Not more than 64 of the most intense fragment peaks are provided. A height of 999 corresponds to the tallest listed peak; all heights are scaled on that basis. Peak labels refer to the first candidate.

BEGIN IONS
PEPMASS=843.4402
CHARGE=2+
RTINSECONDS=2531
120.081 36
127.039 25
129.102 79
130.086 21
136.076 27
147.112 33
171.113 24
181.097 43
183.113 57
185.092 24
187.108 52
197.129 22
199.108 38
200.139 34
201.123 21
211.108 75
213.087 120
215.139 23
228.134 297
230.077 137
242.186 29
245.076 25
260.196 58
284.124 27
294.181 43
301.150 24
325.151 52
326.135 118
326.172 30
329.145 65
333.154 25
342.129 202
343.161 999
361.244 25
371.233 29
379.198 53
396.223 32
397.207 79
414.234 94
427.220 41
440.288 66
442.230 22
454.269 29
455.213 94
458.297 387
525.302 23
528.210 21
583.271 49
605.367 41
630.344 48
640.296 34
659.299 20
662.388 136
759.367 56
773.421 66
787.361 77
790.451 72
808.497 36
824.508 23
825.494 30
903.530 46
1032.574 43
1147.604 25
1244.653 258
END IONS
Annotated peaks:
147.112: y1
260.196: y2
361.244: y3
458.297: y4
605.367: y5
662.388: y6
790.451: y7
903.530: y8
1032.574: y9
1147.604: y10
1244.653: y11
228.134: b2
343.161: b3
442.230: b4
129.102: y1-18
130.086: y1-17
242.186: y2-18
440.288: y4-18
773.421: y7-17
211.108: b2-17
325.151: b3-18
326.135: b3-17
200.139: a2
414.234: a4
171.113: internal PT-28
181.097: internal PT-18
185.092: internal PD-28
197.129: internal VP
199.108: internal PT
213.087: internal PD
215.139: internal TI
230.077: internal ND
245.076: internal DE
329.145: internal NDV
333.154: internal QGF
342.129: internal PDE
455.213: internal PDEI
583.271: internal PDEIQ
640.296: internal PDEIQG
120.081: immonium F
Hits:
#1 LNDVPDEIQGFPTIK (prob. 99%)
PTMs: none
Molecular formula: C76H120N18O25
Monoisotopic mass: 1684.8672 Da
Precursor mass error: -0.8 ppm
Intensity explained: 82%
Backbone bonds with an ion: 13 of 14
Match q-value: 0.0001
Measured neutral mass: 1684.866 Da
Termini: one end was not made by the enzyme
Residues the ladder does not order: L1-N2

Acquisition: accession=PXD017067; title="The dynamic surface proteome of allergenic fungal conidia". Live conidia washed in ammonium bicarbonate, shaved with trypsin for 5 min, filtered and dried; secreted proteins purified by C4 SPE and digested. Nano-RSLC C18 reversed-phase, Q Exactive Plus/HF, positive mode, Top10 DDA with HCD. Sample conditions: organism: Alternaria alternata; material: resting conidia. Digestion of the proteins employed trypsin.